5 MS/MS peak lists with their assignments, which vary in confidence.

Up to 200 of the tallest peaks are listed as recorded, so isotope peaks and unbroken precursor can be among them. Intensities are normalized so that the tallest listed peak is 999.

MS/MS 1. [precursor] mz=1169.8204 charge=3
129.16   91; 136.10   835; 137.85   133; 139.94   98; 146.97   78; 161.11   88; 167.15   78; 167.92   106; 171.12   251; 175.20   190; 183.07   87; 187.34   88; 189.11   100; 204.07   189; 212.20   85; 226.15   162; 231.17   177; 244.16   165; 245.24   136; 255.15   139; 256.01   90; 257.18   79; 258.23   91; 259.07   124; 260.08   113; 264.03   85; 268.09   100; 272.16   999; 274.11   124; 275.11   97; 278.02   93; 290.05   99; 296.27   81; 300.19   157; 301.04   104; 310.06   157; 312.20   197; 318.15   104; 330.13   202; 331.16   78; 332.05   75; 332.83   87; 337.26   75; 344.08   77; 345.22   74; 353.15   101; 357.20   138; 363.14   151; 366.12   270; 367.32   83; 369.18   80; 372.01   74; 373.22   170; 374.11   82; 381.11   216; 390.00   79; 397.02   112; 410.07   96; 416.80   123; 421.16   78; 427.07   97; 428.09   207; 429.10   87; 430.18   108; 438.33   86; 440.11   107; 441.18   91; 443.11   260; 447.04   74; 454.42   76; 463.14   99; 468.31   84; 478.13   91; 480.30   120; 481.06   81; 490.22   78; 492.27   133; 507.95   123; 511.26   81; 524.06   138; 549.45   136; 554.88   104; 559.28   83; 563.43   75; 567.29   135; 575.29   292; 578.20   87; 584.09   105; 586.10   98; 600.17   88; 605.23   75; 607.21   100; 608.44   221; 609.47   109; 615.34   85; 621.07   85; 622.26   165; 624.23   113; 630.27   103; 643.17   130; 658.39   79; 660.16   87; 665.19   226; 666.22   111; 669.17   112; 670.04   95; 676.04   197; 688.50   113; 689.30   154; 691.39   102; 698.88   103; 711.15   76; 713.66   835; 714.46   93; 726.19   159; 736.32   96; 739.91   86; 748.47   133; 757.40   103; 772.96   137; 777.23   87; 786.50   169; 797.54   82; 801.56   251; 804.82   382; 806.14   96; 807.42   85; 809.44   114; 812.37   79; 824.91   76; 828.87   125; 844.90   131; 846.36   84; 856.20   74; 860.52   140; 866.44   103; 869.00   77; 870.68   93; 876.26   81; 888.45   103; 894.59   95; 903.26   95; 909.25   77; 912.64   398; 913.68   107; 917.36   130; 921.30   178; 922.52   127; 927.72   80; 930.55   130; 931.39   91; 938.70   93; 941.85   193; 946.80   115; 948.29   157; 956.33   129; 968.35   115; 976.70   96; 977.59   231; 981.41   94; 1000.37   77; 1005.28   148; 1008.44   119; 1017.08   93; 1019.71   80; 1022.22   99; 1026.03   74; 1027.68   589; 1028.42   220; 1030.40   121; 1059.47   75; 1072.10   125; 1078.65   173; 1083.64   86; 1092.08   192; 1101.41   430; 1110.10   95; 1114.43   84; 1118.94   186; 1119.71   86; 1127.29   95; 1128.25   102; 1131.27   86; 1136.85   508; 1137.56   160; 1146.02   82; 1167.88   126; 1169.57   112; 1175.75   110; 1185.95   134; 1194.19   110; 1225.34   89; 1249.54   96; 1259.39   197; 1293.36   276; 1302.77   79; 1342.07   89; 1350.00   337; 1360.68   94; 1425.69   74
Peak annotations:
175.20 → y1 +R
272.16 → y2 +P
575.29 → y5 +SSE
688.50 → y6 +L
801.56 → y7 +L
930.55 → y8 +E
1059.47 → y9 +E
1425.69 → y12 +PIR
713.66 → y12^2+
1026.03 → y17^2+
189.11 → b2 +ST
318.15 → b3 +E
447.04 → b4 +E
804.82 → y14-H3PO4^2+
869.00 → y15-H3PO4^2+
912.64 → y16-H3PO4^2+
1027.68 → y18-H3PO4^2+
161.11 → a2
1101.41 → y19-H3PO4^2+ or y27-H2O^3+
931.39 → y8 M+1
Peptide matches:
  STEES[Phospho]LS[Phospho]EDAFTESELS[Phospho]PIREELLSSEPR (tentative, 55%)
  STEES[Phospho]LS[Phospho]EDAFT[Phospho]ESELSPIREELLSSEPR (speculative, 15%)
  STEES[Phospho]LS[Phospho]EDAFTES[Phospho]ELSPIREELLSSEPR (speculative, 15%)
  something else (speculative, 15%)
Same sequence; the site is what is uncertain.

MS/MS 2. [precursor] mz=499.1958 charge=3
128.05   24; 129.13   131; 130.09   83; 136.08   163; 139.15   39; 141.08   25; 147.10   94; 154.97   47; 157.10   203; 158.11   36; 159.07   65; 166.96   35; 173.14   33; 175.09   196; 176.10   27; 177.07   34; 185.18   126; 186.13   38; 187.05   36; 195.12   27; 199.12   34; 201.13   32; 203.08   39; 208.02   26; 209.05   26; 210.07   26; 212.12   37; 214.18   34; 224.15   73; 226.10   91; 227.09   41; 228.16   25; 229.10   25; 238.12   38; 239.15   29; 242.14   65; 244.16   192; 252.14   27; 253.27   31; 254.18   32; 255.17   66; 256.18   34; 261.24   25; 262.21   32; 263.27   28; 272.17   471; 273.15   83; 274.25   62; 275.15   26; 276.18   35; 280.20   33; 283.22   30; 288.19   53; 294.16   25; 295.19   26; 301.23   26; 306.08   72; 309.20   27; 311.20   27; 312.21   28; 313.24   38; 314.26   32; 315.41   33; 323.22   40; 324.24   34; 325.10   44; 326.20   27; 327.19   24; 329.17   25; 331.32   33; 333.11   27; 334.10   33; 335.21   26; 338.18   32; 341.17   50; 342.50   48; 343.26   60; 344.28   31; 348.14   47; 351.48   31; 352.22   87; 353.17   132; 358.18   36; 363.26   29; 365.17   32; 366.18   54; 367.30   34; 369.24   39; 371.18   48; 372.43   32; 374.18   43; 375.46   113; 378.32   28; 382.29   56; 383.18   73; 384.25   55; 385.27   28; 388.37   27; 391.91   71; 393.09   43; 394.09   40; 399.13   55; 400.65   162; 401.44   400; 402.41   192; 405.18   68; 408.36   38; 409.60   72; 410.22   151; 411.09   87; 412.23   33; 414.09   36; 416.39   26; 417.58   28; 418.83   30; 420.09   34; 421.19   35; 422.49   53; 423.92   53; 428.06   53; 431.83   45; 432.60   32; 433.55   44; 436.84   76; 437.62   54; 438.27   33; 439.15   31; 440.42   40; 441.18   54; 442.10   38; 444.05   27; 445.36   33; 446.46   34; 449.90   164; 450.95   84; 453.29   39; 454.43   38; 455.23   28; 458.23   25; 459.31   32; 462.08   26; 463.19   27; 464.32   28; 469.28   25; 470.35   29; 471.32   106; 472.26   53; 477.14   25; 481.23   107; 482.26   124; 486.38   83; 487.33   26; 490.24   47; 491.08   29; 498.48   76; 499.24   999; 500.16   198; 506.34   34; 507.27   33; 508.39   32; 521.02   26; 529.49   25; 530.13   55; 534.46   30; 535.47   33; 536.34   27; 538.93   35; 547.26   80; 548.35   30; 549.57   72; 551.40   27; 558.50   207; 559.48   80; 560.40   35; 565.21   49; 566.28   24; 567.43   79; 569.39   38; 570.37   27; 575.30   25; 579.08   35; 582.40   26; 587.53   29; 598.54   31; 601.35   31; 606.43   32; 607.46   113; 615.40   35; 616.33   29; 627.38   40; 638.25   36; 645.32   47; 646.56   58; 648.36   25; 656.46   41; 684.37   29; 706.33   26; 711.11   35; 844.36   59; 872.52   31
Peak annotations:
175.09 → y1 +R
272.17 → y2 +P
656.46 → y11^2+
185.18 → b2 +SP
242.14 → b3 +G
329.17 → b4 +S
428.06 → b5 +V
341.17 → y3-H3PO4
645.32 → y5-H3PO4
410.22 → b5-H2O
157.10 → a2 or y1-H2O
Peptide matches:
  SPGSVSTHHS[Phospho]S[Phospho]PR (tentative, 45%)
  SPGS[Phospho]VSTHHSS[Phospho]PR (speculative, 30%)
  SPGSVS[Phospho]THHSS[Phospho]PR (speculative, 5%)
  something else (speculative, 20%)
Same sequence; the site is what is uncertain.

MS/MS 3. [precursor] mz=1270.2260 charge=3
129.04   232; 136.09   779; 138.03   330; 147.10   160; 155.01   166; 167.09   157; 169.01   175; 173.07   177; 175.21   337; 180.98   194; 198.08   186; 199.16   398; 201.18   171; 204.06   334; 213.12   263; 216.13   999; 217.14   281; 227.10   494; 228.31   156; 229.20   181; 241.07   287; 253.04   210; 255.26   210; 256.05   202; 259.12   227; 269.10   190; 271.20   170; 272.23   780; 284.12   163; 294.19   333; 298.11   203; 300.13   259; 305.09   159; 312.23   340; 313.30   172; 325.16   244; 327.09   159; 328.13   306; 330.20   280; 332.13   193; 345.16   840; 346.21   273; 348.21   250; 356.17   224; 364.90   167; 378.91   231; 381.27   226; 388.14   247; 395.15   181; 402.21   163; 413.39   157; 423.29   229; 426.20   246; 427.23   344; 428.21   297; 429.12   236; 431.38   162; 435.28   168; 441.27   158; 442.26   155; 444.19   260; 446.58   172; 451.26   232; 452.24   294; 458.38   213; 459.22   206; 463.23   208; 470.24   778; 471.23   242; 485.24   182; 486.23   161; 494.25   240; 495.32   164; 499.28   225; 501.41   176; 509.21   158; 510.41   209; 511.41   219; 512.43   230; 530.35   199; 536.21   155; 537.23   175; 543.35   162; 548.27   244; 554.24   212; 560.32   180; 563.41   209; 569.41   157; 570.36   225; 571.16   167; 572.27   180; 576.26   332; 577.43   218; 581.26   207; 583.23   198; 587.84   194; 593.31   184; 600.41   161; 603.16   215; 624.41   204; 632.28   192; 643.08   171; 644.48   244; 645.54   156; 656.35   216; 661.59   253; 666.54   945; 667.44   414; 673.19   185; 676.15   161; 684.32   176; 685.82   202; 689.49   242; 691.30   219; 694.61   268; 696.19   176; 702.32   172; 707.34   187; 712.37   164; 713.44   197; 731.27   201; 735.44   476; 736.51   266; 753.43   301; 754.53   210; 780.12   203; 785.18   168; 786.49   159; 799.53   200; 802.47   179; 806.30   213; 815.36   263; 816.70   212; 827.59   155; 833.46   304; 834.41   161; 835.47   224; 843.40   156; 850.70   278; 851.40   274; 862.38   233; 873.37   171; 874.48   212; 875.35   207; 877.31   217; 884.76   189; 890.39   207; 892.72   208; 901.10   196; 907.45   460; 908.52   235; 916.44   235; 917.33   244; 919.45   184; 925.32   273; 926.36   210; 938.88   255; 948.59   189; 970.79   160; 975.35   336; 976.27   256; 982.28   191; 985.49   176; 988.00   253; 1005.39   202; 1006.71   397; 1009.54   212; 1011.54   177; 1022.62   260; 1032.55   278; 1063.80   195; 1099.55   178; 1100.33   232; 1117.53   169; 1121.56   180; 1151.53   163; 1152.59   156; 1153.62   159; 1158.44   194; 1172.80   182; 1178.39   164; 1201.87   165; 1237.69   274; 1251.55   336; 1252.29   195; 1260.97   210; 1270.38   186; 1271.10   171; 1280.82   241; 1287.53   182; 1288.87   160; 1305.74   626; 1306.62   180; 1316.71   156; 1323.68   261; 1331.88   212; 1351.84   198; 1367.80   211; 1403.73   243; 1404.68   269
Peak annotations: no ion series assigned
Peptide matches: not identified

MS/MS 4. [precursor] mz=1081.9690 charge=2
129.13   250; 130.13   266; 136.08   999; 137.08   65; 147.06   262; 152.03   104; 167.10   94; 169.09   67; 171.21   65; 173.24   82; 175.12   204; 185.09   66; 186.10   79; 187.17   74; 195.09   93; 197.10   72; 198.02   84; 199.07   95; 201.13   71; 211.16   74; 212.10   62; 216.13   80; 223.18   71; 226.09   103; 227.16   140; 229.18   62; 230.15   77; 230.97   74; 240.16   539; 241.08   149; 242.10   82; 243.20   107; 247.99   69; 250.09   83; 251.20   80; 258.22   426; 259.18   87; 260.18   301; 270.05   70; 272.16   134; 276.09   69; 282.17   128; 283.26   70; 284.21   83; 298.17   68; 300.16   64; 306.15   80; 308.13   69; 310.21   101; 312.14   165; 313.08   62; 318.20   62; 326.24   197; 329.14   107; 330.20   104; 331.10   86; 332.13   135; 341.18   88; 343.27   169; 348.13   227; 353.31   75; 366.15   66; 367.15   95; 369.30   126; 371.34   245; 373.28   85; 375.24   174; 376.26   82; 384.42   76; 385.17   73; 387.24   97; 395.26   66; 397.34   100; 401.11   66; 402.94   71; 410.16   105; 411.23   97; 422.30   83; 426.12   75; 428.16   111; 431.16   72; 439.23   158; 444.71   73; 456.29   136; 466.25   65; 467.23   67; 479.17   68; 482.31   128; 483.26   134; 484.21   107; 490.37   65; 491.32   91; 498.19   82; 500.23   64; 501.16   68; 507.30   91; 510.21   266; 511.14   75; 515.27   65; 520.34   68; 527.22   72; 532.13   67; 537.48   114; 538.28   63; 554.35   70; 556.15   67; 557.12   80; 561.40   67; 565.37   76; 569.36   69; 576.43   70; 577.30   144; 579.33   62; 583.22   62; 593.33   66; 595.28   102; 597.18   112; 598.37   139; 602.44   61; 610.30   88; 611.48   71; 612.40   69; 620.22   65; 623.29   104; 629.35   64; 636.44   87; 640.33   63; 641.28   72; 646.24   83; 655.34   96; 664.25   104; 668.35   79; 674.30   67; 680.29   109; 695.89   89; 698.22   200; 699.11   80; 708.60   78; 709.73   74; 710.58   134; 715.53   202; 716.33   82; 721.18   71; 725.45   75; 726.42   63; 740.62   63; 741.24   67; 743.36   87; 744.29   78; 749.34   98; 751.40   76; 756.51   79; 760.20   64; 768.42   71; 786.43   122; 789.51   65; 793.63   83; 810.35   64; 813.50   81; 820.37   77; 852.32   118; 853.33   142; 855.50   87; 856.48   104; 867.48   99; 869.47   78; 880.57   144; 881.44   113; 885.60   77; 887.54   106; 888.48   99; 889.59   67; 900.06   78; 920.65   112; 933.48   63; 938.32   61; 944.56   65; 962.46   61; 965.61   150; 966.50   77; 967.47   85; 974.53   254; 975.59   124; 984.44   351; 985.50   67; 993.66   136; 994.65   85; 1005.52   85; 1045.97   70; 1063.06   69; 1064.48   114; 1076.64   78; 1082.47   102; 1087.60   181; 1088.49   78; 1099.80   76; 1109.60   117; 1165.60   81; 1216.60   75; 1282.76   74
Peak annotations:
147.06 → y1 +K
260.18 → y2 +L
375.24 → y3 +D
490.37 → y4 +D
577.30 → y5 +S
664.25 → y6 +S
258.22 → b3 +GSI
371.34 → b4 +I
743.36 → b8
880.57 → b9 +H
993.66 → b10 +L
129.13 → y1-H2O
130.13 → y1-NH3
243.20 → y2-NH3
240.16 → b3-H2O
353.31 → b4-H2O
466.25 → b5-H2O
668.35 → b7-H2O
725.45 → b8-H2O
230.15 → a3
343.27 → a4
456.29 → a5
994.65 → b10 M+1
Peptide matches:
  GSIILDSGHLS[Phospho]TAS[Phospho]SSDDLK (speculative, 35%)
  GSIILDSGHLST[Phospho]AS[Phospho]SSDDLK (speculative, 20%)
  GSIILDSGHLS[Phospho]T[Phospho]ASSSDDLK (speculative, 15%)
  GSIILDSGHLS[Phospho]TASS[Phospho]SDDLK (speculative, 15%)
  something else (speculative, 15%)
Same sequence; the site is what is uncertain.

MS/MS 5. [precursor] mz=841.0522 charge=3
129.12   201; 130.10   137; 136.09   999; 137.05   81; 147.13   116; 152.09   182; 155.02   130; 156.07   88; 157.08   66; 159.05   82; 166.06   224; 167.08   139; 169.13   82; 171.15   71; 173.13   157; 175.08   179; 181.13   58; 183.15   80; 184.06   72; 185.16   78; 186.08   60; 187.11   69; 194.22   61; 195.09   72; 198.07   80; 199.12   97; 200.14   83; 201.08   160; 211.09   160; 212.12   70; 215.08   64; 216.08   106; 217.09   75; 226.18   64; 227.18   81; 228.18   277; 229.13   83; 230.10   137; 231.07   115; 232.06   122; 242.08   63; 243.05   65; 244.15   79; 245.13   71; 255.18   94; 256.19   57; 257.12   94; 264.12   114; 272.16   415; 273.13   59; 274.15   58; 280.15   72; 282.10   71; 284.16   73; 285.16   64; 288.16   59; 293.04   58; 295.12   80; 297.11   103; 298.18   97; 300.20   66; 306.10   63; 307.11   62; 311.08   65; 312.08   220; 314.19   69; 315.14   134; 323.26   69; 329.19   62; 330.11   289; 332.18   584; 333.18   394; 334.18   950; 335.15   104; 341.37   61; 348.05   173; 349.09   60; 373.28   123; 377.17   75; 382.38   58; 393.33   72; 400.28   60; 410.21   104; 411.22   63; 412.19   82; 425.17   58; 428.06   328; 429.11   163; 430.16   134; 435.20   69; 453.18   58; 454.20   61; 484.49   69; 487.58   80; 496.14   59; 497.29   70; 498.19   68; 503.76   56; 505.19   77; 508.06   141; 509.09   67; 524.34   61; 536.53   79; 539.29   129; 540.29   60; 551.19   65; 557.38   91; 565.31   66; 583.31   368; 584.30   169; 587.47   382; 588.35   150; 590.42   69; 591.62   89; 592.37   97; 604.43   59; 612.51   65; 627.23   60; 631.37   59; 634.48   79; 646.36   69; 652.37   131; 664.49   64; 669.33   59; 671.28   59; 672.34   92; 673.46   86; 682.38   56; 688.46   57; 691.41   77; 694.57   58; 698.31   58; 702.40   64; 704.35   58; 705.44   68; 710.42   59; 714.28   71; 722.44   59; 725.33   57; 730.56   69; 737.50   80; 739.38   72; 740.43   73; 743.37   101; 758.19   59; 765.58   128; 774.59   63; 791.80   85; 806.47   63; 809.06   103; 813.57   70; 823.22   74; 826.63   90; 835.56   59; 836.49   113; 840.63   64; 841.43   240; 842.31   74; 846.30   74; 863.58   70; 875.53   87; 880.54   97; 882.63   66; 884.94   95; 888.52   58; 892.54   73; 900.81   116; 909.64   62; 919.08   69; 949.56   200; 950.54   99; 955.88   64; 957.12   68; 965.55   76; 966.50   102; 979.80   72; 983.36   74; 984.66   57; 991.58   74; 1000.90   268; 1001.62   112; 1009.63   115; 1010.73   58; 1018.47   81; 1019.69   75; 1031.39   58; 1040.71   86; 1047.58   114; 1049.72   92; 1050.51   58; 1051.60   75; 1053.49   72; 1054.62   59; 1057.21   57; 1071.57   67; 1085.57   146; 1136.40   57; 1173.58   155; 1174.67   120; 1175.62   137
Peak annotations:
175.08 → y1 +R
272.16 → y2 +P
373.28 → y3 +T
583.31 → y5 +PL
1047.58 → y17^2+
228.18 → b2 +VQ
315.14 → b3 +S
428.06 → b4 +L
743.37 → b7 +EGE
1018.47 → b17^2+
652.37 → y6-H3PO4
880.54 → y8-H3PO4
211.09 → b2-NH3
297.11 → b3-H2O
410.21 → b4-H2O
539.29 → b5-H2O
725.33 → b7-H2O
966.50 → b9-H2O
1053.49 → b10-H3PO4
584.30 → y5 M+1
1054.62 → b10-H3PO4 M+1
Peptide matches:
  VQSLEGEKLS[Phospho]PKS[Phospho]DIS[Phospho]PLTPR (firm, 98%)

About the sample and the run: Sample origin: Mus musculus. The mass spectrometer was Orbitrap Fusion Lumos. Fragment tolerance: 0.5 m/z.